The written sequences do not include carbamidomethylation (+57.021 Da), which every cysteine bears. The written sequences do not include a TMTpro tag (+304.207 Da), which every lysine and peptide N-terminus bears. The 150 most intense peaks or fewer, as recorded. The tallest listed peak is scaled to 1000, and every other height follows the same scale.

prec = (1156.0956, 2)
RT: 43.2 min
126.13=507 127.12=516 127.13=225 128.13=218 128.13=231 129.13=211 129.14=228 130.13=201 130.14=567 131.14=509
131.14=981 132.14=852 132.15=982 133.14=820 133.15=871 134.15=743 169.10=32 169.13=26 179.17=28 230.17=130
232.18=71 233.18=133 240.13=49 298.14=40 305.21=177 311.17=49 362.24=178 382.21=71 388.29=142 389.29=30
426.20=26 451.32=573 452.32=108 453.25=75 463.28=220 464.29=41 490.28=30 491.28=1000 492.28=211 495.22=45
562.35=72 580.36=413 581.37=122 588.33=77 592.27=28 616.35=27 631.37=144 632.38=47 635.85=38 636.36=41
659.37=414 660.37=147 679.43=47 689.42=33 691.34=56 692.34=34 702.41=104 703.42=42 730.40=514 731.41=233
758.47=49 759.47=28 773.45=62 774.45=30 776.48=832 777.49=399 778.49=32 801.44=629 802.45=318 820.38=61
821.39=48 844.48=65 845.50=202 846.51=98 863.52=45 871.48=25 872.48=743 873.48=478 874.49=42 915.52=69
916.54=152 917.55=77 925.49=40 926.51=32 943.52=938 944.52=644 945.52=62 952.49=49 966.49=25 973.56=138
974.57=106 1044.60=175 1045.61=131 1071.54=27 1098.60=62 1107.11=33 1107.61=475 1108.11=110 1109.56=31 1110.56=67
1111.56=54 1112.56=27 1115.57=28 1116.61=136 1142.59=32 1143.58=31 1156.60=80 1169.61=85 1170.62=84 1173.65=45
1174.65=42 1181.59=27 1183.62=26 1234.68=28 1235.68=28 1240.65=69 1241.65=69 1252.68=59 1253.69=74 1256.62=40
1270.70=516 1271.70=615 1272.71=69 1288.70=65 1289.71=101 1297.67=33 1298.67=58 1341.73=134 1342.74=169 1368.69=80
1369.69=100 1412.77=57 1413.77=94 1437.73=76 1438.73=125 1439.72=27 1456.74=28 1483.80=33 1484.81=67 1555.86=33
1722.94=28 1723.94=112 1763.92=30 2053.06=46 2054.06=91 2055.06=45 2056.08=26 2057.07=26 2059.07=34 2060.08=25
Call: GEPAAAAAPEAGAS(ph)PVEK - almost certain
Modifications: phosphorylation on S14; Formula: C85[13C]14H162N21[15N]4O35P; Theoretical neutral mass: 2310.1754 Da; Precursor error: +0.5 ppm; Intensity explained: 87%; Bonds covered: 15 of 17; Protein: Myristoylated alanine-rich C-kinase substrate (MARCKS, P29966); Neutral mass: 2310.177 Da; Residues whose order the peaks leave open: P9-E10, A13-S14
Labelled peaks: b2 at 491.28, reporter ion at 132.15, reporter ion at 131.14, b8 at 943.52, reporter ion at 133.15, reporter ion at 132.14, y4 at 776.48, reporter ion at 133.14, reporter ion at 134.15, b7 at 872.48, b8 isotope at 944.52, b6 at 801.44, y10-H3PO4 isotope at 1271.70, y1 at 451.32, reporter ion at 130.14, reporter ion at 127.12, y10-H3PO4 at 1270.70, b5 at 730.40, reporter ion at 131.14, reporter ion at 126.13, b7 isotope at 873.48, b4 at 659.37, y2 at 580.36, y4 isotope at 777.49, b6 isotope at 802.45, b5 isotope at 731.41, reporter ion at 128.13, reporter ion at 129.14, reporter ion at 127.13, a2 at 463.28, reporter ion at 128.13, reporter ion at 129.13, b2 isotope at 492.28, y5-H3PO4 at 845.50, reporter ion at 130.13, b1 at 362.24, tag ion at 305.21, y8-H3PO4 at 1044.60, y11-H3PO4 isotope at 1342.74, y6-H3PO4 at 916.54, b4 isotope at 660.37, a4 at 631.37, y7-H3PO4 at 973.56, y11-H3PO4 at 1341.73, y8-H3PO4 isotope at 1045.61, b14-H3PO4 isotope at 1438.73, y2 isotope at 581.37, y1 isotope at 452.32, y7-H3PO4 isotope at 974.57, a5 at 702.41, y5-H3PO4 isotope at 846.51, y12-H3PO4 isotope at 1413.77, b10 at 1169.61, b10 isotope at 1170.62, b3 at 588.33, y6-H3PO4 isotope at 917.55, b14-H3PO4 at 1437.73, internal-PAAAAA at 453.25, y2-H2O at 562.35, internal-PAAAA at 382.21, b11 at 1240.65, y10-H3PO4 2nd isotope at 1272.71, a8 at 915.52, b11 isotope at 1241.65, a7 at 844.48, a6 at 773.45, b8 2nd isotope at 945.52, y12-H3PO4 at 1412.77, y4-H2O at 758.47, internal-PAA at 240.13, internal-PAAA at 311.17, y3 at 679.43, a4 isotope at 632.38, y9-H3PO4 at 1173.65, a5 isotope at 703.42, y9-H3PO4 isotope at 1174.65, b7 2nd isotope at 874.49, y10-H3PO4++ isotope at 636.36, a2 isotope at 464.29, internal-EPA at 298.14, y10-H3PO4++ at 635.85, b12 at 1297.67, precursor-H3PO4++ at 1107.11, y13-H3PO4 at 1483.80, y4 2nd isotope at 778.49, internal-PA at 169.10, y8 at 1142.59, a6 isotope at 774.45, y4-H2O isotope at 759.47, y16-H3PO4 at 1722.94, b14-H3PO4 2nd isotope at 1439.72, y7 at 1071.54, internal-PEAGA at 426.20

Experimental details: This sample is of Homo sapiens origin. CSK lysis, reduction/alkylation, LysC/trypsin digestion, TMTpro 16plex labelling, pooling, high pH reversed-phase fractionation, Fe-NTA phosphopeptide enrichment; nanoLC on Aurora C18, 100 min gradient, Orbitrap Exploris 480 turboTMTpro, HCD. Recorded for this sample: strain: HEC-50B; material: cells; time: 12 days culture; extract: phosphopeptides (Fe-NTA enrichment); mixed conditions: wild type and MAPK14 knockout, 2D monolayer and 3D spheroid; fraction: 1. The proteins underwent trypsin digestion. The instrument was Orbitrap Exploris 480, and the fragmentation method was HCD.